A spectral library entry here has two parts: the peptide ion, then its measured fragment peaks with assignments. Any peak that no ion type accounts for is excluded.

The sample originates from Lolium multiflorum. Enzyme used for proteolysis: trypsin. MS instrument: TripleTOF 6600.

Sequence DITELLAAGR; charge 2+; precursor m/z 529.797
158.088 9 y_1-NH3
201.124 100 a_2
229.118 16 b_2
232.144 18 y_2
303.176 9 y_3
312.161 11 b_3-H2O
330.169 9 b_3
344.184 16 internal ITE
374.214 61 y_4
457.267 5 internal ITEL
459.201 9 b_4
487.293 50 y_5
600.379 25 y_6
729.425 11 y_7
830.477 57 y_8
Reliability: 99%

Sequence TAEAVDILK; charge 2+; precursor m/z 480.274
145.096 100 a_2
173.093 36 b_2
302.135 7 b_3
373.268 7 y_3
488.299 14 y_4
587.371 14 y_5
658.412 14 y_6
769.459 7 y_7-H2O
787.455 37 y_7
858.484 20 y_8
Reliability: 99%

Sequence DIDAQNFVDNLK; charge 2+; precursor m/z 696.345
120.080 53 immonium F
147.114 53 y_1
201.124 53 a_2
229.111 6 b_2
344.150 100 b_3
374.240 6 y_3
415.171 6 b_4
489.266 53 y_4
735.422 6 y_6
849.439 53 y_7
960.498 6 y_8-NH3
1031.496 6 y_9-NH3
1163.554 6 y_10
Reliability: 99%

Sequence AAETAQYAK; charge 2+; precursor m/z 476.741
102.054 48 immonium E
115.085 48 a_2
143.080 83 b_2
200.141 2 y_2-H2O
218.153 33 y_2
272.133 17 b_3
301.151 17 internal TAQ
381.203 17 y_3
580.317 33 y_5
681.356 100 y_6
682.368 33 y_6+i
810.402 48 y_7
881.460 17 y_8
Reliability: 99%